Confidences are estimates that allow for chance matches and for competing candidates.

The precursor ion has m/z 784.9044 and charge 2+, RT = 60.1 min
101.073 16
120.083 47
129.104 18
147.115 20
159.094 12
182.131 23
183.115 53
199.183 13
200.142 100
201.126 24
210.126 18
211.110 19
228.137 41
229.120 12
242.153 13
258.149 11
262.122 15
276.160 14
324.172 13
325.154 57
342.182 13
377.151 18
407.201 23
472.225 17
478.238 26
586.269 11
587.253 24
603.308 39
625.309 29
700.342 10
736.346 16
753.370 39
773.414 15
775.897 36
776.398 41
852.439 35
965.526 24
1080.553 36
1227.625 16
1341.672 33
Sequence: QVNFDLVQFAMEK
Estimated probability: 0.99
Not ruled out: none close
Formula: C71H109N17O21S | Calculated monoisotopic mass: 1567.7705 Da | Error: +15.1 ppm | Bond coverage: 11 of 12 | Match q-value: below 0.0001 | Neutral mass: 1567.794 Da | Residues whose order the peaks leave open: Q1-V2
Peak assignments:
y1: 147.12
y2: 276.16
y3: 407.20
y4: 478.24
y5: 625.31
y6: 753.37
y7: 852.44
y8: 965.53
y9: 1080.55
y10: 1227.63
y11: 1341.67
b2: 228.14
b3: 342.18
y1-H2O: 129.10
y2-H2O: 258.15
y6-NH3: 736.35
b2-H2O: 210.13
b2-NH3: 211.11
b3-H2O: 324.17
b3-NH3: 325.15
b4-NH3: 472.23
b5-H2O: 586.27
b5-NH3: 587.25
b6-NH3: 700.34
a1: 101.07
a2: 200.14
precursor-H2O²⁺: 775.90
int DL-CO: 201.13
int DL: 229.12
int NF: 262.12
int NFD: 377.15
imm. F: 120.08
precursor-H2O²⁺+i: 776.40

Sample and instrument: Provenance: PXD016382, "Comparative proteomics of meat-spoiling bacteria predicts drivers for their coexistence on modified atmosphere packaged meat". Sample conditions: material: bacterial cells; medium: meat simulation medium; time: exponential growth phase. Proteolysis was carried out with trypsin. The measurements used Q Exactive HF-X as the mass spectrometer and HCD for fragmentation.